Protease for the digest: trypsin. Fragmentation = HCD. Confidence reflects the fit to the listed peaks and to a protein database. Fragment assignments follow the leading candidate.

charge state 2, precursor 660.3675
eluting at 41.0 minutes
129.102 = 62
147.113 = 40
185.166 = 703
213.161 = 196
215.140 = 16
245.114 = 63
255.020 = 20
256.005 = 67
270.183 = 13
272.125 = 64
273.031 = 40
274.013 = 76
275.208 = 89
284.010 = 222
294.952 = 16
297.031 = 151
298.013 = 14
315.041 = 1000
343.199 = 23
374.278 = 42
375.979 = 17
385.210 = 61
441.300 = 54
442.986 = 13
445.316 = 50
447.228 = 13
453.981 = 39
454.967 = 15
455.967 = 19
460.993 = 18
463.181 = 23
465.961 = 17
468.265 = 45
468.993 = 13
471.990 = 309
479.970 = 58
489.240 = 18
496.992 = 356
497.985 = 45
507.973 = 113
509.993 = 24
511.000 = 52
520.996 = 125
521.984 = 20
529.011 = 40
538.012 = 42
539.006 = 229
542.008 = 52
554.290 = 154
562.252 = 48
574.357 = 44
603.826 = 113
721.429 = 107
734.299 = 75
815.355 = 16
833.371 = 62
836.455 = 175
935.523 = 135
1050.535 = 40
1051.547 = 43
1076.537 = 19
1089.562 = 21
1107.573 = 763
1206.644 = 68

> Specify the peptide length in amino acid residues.
Length: 12 residues.

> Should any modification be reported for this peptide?
No, none to report.

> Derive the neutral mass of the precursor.
First m/z − 1.00728, then × 2: 1318.720 Da.

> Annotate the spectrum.
y1-H2O: 129.102
y1: 147.113
a2: 185.166
b2: 213.161
b3: 270.183
internal VGD: 272.125
y2: 275.208
y3: 374.278
b4: 385.210
y4: 445.316
internal FEAV: 447.228
internal DFEA: 463.181
y8++: 468.265
y10++: 554.290
y5: 574.357
y11++: 603.826
y6: 721.429
y7: 836.455
y8: 935.523
y10-H2O: 1089.562
y10: 1107.573
y11: 1206.644

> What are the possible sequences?
LVGDVDFEAVKK (confident)

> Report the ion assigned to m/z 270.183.
The identity of the m/z 270.183 peak is b3: the first 3 residues (LVG), charge 1+.